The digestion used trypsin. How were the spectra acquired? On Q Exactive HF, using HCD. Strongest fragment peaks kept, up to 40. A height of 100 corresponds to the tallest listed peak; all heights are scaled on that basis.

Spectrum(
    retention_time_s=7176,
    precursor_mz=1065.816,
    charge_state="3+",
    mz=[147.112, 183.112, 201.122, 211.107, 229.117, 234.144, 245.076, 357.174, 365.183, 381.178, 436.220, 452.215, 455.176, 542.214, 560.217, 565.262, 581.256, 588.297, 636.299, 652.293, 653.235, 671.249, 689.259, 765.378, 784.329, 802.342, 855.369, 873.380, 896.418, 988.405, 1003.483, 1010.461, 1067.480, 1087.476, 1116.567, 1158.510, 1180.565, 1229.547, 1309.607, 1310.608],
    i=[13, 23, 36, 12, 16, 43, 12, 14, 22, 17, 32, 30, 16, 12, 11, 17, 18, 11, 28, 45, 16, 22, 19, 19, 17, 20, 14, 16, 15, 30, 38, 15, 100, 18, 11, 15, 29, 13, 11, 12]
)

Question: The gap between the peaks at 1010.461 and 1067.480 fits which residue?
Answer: Here the gap is 57.019, a match for glycine (G) with its residue mass of 57.021.

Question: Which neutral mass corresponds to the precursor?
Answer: The neutral mass is 3194.426 Da, from (m/z − 1.00728) × 3.

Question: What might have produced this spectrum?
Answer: EVEDSELADVAAVSAGNNDEIGNMIAEAM(+15.99)SK
Probability: 0.95

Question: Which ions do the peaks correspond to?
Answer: 147.11 [y1] | 234.14 [y2] | 381.18 [y3] | 452.22 [y4] | 581.26 [y5] | 652.29 [y6] | 765.38 [y7] | 896.42 [y8] | 1010.46 [y9] | 1067.48 [y10] | 1180.57 [y11] | 1309.61 [y12] | 855.37 [y16^2] | 229.12 [b2] | 560.22 [b5] | 689.26 [b6] | 802.34 [b7] | 873.38 [b8] | 988.41 [b9] | 1087.48 [b10] | 1158.51 [b11] | 1229.55 [b12] | 588.30 [y6-CH4SO] | 1003.48 [y10-CH4SO] | 1116.57 [y11-CH4SO] | 211.11 [b2-H2O] | 455.18 [b4-H2O] | 671.25 [b6-H2O] | 784.33 [b7-H2O] | 1310.61 [b13-H2O] | 201.12 [a2] | 245.08 [int(ED)] | 357.17 [int(ADVA)]

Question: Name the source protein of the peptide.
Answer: Chaperonin 60 subunit beta 1, chloroplastic (CPN60B1, P21240, Arabidopsis thaliana), residues 192 to 222.

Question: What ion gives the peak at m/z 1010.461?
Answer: Identity of m/z 1010.461: y9 - the last 9 residues (NMIAEAMSK), charge 1+.

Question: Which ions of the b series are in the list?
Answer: b2, b5, b6, b7, b8, b9, b10, b11 and b12.